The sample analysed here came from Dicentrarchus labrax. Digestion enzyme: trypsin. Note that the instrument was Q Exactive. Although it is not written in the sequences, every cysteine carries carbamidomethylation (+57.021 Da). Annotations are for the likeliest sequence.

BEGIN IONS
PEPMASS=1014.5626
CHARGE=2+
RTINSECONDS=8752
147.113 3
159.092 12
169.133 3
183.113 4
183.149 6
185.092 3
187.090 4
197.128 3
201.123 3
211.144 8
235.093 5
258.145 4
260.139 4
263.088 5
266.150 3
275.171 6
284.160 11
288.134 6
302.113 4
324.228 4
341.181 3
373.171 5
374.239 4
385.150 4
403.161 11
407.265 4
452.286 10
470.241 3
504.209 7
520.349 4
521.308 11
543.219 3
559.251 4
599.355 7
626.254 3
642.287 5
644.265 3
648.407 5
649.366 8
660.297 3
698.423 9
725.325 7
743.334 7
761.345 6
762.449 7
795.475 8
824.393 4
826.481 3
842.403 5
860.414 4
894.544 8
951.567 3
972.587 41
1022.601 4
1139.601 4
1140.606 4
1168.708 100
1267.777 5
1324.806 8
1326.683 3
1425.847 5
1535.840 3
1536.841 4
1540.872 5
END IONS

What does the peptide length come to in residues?
19 residues.

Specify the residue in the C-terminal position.
Residue: lysine (K).

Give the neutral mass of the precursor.
2027.111 Da, obtained as 2 × (m/z − 1.00728).

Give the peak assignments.
| m/z | ion |
|---|---|
| 147.113 | y1 |
| 159.092 | Imm-W |
| 169.133 | int VP-CO |
| 183.113 | b2-H2O |
| 183.149 | int PL-CO |
| 197.128 | int VP |
| 201.123 | b2 |
| 211.144 | int PL |
| 258.145 | y3-NH3 |
| 260.139 | int TW-CO |
| 275.171 | y3 |
| 284.160 | b3-H2O |
| 288.134 | int TW |
| 302.113 | int WD |
| 324.228 | int PLL |
| 373.171 | int DTGV |
| 374.239 | y4 |
| 385.150 | int TWD-H2O |
| 403.161 | int TWD |
| 407.265 | int PVPL |
| 452.286 | int PLLQ |
| 470.241 | b4-H2O |
| 504.209 | int TTWD |
| 520.349 | int PVPLL |
| 521.308 | y5 |
| 599.355 | int PLLQF |
| 648.407 | int PVPLLQ |
| 649.366 | y6 |
| 698.423 | int PLLQFV |
| 743.334 | b7-H2O |
| 761.345 | b7 |
| 762.449 | y7 |
| 842.403 | b8-H2O |
| 860.414 | b8 |
| 972.587 | y9 |
| 1168.708 | y11 |
| 1267.777 | y12 |
| 1324.806 | y13 |
| 1425.847 | y14 |
| 1540.872 | y15 |

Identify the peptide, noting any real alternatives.
VTTWDTGVPVPLLQFVGAK [99%]

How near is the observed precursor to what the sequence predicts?
That is an error of +0.7 ppm, since the calculated m/z is 1014.5619.

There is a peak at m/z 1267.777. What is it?
Assignment for m/z 1267.777: y12, i.e. the last 12 residues (VPVPLLQFVGAK), charge 1+.

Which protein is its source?
2-oxoadipate dehydrogenase complex component E1 (A0A8C4IHJ2), residues 526 to 544 (not unique: other genes encoding it, 2).